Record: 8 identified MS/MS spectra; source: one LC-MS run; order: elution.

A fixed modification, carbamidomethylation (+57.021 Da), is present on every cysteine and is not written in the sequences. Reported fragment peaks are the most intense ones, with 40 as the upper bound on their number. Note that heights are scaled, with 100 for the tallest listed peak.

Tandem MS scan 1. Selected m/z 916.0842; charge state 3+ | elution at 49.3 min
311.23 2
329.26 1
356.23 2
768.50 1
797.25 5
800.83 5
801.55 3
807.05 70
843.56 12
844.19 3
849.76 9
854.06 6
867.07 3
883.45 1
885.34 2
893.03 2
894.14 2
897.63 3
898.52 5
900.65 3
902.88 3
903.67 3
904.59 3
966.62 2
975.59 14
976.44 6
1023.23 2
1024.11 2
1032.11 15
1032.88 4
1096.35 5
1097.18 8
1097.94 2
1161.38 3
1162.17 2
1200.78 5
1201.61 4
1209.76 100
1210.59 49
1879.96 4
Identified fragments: y15²⁺ (854.06), y17²⁺ +NE (975.59), y18²⁺ +L (1032.11), y19²⁺ +E (1096.35), y20²⁺ +E (1161.38), y21²⁺ +P (1209.76), y21³⁺ (807.05), y22³⁺ +Q (849.76), b3 +EAQ (329.26), y3-H2O (356.23), y21-H2O²⁺ (1200.78), y22-H2O³⁺ (843.56), b3-H2O (311.23)
Candidate: EAQPEELNENGTEETNNTEDKNKI
Match probability: 90%

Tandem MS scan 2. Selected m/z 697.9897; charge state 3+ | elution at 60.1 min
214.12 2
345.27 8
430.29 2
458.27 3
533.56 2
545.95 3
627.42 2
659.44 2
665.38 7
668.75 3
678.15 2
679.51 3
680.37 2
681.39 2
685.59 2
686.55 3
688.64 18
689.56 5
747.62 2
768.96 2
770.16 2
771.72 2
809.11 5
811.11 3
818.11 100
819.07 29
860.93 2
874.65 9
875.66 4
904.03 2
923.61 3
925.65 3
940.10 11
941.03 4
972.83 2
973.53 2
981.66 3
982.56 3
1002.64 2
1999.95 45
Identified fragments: y15²⁺ (818.11), y15³⁺ (545.95), y16²⁺ +I (874.65), y17²⁺ +M (940.10), b2 +VN (214.12), b3 +M (345.27), b4 +I (458.27), y15-H2O²⁺ (809.11), a4 (430.29)
Candidate: VNMIPGHDGVVEDADHCVK
Match probability: 90%

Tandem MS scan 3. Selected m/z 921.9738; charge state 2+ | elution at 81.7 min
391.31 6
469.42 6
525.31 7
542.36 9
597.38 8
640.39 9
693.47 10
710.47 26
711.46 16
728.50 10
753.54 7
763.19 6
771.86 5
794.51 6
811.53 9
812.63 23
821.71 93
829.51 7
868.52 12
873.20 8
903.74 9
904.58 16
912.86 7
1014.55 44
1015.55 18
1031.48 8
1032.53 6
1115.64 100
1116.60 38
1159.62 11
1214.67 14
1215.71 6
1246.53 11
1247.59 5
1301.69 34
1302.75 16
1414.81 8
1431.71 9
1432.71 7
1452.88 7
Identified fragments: y3 +DEK (391.31), y9 (1014.55), y10 +T (1115.64), y11 +V (1214.67), y12 +S (1301.69), y13 +L (1414.81), y14²⁺ +Q (771.86), y15²⁺ +V (821.71), b5 (542.36), b7 +SV (728.50), b8 +T (829.51), b14 (1452.88), y14-H2O²⁺ (763.19), y15-H2O²⁺ (812.63), b5-NH3 (525.31), b7-H2O (710.47), b8-H2O (811.53), y9 M+1 (1015.55), y10 M+1 (1116.60), y11 M+1 (1215.71), y12 M+1 (1302.75)
Candidate: SNVQLSVTPNEALVDEK
Match probability: 99%

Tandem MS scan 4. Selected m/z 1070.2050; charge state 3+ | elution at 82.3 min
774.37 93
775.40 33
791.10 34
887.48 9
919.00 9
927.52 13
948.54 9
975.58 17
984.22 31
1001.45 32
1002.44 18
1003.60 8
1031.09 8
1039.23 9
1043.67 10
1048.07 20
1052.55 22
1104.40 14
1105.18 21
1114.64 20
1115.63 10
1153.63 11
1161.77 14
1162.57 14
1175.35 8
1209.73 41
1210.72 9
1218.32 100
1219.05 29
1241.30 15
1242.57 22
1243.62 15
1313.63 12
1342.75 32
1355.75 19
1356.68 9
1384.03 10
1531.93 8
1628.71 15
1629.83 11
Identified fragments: y7 (774.37), y8 +I (887.48), y9 +N (1001.45), y10 +I (1114.64), y11 +Q (1242.57), y12 +I (1355.75), y14²⁺ +PQ (791.10), y17²⁺ +SNN (948.54), y26²⁺ (1384.03), b14 (1313.63), b17 +SNN (1628.71), b19²⁺ +PQ (927.52), b20²⁺ +I (984.22), b21²⁺ +Q (1048.07), b22²⁺ +I (1104.40), b23²⁺ +N (1161.77), b24²⁺ +I (1218.32), b30²⁺ (1531.93), y7 M+1 (775.40), y9 M+1 (1002.44), y10 M+1 (1115.63), y11 M+1 (1243.62), y12 M+1 (1356.68), b17 M+1 (1629.83)
Candidate: AVSNAGGQVSHGTFSNNPQIQINIPSEQSVK
Match probability: 90%

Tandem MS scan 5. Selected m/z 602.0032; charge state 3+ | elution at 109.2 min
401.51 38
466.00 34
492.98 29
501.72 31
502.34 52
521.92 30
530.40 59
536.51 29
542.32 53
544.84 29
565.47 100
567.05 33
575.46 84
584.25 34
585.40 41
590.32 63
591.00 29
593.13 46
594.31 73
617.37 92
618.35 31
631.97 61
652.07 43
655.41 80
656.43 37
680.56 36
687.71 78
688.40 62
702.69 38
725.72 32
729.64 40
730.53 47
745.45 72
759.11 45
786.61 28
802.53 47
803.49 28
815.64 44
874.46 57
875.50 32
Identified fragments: y4 (502.34), y5 +D (617.37), y6 +Q (745.45), y7 +E (874.46), y8²⁺ +Q (501.72), y9²⁺ +F (575.46), y10²⁺ +I (631.97), b5 (542.32), b6 +I (655.41), b7 +F (802.53), b8²⁺ +Q (466.00), b9²⁺ +E (530.40), b10²⁺ +Q (594.31), b11²⁺ +D (652.07), b12²⁺ +T (702.69), b13²⁺ +L (759.11), b14²⁺ +I (815.64), y8-H2O²⁺ (492.98), y5 M+1 (618.35), b6 M+1 (656.43), b7 M+1 (803.49), y7 M+1 (875.50)
Candidate: KTLAQIFQEQDTLIR
Match probability: 99%

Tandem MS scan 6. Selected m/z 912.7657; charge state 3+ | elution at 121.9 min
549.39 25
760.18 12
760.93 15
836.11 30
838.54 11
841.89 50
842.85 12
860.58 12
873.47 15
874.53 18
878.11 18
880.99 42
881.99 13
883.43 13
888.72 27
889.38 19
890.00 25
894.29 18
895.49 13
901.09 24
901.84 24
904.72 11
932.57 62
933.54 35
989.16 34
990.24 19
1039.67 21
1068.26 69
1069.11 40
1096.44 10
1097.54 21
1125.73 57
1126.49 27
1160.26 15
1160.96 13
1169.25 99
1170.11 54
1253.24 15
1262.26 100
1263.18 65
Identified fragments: y9 (1097.54), y9²⁺ (549.39), y15²⁺ (860.58), y16²⁺ +G (889.38), y17²⁺ +S (932.57), y18²⁺ +I (989.16), y19²⁺ +T (1039.67), y20²⁺ +G (1068.26), y21²⁺ +D (1125.73), y22²⁺ +S (1169.25), y23²⁺ +W (1262.26), y23³⁺ (841.89), b8 (873.47), y22-H2O²⁺ (1160.26), y23-H2O²⁺ (1253.24), b7 or y13²⁺ (760.18)
Candidate: VNWSDGTISGTVYSGDPELTHLMEK
Match probability: 90%

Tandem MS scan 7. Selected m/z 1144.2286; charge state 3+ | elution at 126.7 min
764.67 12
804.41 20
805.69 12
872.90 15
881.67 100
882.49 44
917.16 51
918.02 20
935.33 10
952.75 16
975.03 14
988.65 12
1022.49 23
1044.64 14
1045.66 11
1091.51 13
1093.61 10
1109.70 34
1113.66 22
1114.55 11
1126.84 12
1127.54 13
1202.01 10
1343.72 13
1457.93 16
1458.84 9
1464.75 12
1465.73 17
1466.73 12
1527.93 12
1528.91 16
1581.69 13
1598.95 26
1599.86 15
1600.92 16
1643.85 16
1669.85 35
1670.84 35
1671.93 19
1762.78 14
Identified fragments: y7 (804.41), y8 +M (935.33), y9 +S (1022.49), y10 +A (1093.61), y14 (1464.75), y17²⁺ +PTV (881.67), y18²⁺ +A (917.16), y19²⁺ +A (952.75), b10 (1113.66), b15 (1527.93), b16 +A (1598.95), b17 +A (1669.85), b20-H2O²⁺ (975.03), b10 M+1 (1114.55), b16 M+1 (1599.86), b17 M+1 (1670.84)
Candidate: EFIQPASQLVSAANAAAPTVGDQAASMNMNQAVK
Match probability: 90%

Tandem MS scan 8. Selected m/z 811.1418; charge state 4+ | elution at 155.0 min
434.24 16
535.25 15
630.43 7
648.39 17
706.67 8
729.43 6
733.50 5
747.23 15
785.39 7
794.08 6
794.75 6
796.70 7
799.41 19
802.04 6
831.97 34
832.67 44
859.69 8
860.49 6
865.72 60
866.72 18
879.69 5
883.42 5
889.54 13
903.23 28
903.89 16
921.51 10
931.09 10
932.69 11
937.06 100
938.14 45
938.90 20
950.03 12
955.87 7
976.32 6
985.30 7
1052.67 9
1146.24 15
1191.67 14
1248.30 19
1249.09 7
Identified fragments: y4 (434.24), y5 +T (535.25), y6 +L (648.39), y7 +V (747.23), b17²⁺ (976.32), b21²⁺ (1191.67), b22²⁺ +I (1248.30), b22³⁺ (832.67), b24³⁺ +VL (903.23), b25³⁺ +T (937.06), b26³⁺ +G (955.87), y6-H2O (630.43), y7-H2O (729.43), b23³⁺ or y23³⁺ (865.72)
Candidate: GLM[Oxidation]SELDQAVQKFEKDDDVGCIVLTGSDR
Match probability: 90%

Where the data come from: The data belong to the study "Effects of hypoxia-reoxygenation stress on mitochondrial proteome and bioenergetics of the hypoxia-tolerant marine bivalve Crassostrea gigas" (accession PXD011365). Sample species: Magallana gigas. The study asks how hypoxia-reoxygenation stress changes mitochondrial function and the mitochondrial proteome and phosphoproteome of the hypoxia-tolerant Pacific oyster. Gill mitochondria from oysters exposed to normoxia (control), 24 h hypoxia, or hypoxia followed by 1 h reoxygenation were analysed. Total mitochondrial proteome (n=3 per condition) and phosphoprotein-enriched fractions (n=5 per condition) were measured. Sample details: material: gill mitochondria; extract: phosphoprotein-enriched mitochondrial proteins. The digestion used trypsin. Fragmentation method: CID. Fragment m/z values are accurate only to about 0.5.